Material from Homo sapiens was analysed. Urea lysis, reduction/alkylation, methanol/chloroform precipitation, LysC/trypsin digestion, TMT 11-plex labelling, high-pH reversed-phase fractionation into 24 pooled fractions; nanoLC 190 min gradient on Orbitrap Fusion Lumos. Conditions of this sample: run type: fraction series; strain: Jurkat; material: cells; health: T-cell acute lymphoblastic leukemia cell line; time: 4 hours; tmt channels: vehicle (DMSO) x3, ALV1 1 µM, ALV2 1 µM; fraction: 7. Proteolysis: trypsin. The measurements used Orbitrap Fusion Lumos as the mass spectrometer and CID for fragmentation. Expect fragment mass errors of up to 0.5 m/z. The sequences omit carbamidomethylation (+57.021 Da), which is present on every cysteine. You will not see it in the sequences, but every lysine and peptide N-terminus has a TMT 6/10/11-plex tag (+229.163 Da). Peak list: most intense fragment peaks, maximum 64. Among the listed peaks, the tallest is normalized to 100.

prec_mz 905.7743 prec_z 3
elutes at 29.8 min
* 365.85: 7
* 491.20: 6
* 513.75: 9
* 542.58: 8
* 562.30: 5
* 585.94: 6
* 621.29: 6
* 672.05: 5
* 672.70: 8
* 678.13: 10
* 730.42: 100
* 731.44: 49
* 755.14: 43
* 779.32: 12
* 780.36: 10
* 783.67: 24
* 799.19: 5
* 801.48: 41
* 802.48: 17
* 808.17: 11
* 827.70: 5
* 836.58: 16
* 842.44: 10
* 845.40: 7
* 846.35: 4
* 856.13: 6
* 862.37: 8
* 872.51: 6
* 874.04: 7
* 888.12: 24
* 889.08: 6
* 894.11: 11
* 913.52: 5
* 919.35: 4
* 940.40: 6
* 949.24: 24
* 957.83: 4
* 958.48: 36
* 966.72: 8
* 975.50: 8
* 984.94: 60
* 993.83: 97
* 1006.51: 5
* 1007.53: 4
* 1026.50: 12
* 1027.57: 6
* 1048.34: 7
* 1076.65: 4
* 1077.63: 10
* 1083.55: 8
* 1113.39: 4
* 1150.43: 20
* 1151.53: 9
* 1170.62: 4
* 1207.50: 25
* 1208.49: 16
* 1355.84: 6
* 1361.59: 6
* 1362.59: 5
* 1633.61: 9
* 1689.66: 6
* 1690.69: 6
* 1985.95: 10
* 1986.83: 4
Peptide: SCSGPGSGSGSGPGPSSGPGAAPAADK
Certainty: near certain
Close rivals: none
Modified residues: only the fixed ones; Error: +1.4 ppm; Cleavages seen: 17 of 26; From protein: Ankyrin repeat- and BTB/POZ domain-containing protein 3 (ABTB3, A6QL63); Protein positions: 260-286; Species: Homo sapiens; Measured neutral mass: 2714.301 Da
Explained peaks: 365.85: y5(2+); 491.20: y2; 513.75: y9(2+); 542.58: y10(2+); 562.30: y3; 585.94: y11(2+); 621.29: b4; 678.13: y13(2+); 730.42: y5; 731.44: y5 isotope; 755.14: y15(2+); 783.67: y16(2+); 801.48: y6; 802.48: y6 isotope; 836.58: b18-H2O(2+); 862.37: b7; 872.51: y7; 894.11: b19(2+); 913.52: b20-H2O(2+); 919.35: b8; 957.83: b21(2+); 993.83: b22(2+); 1006.51: b9; 1026.50: y9; 1027.57: y9 isotope; 1048.34: y23(2+); 1076.65: y24(2+); 1077.63: b24(2+); 1083.55: y10; 1150.43: b11; 1151.53: b11 isotope; 1170.62: y11; 1207.50: b12; 1208.49: b12 isotope; 1361.59: b14; 1362.59: b14 isotope; 1689.66: b18; 1690.69: b18 isotope; 1985.95: b22; 1986.83: b22 isotope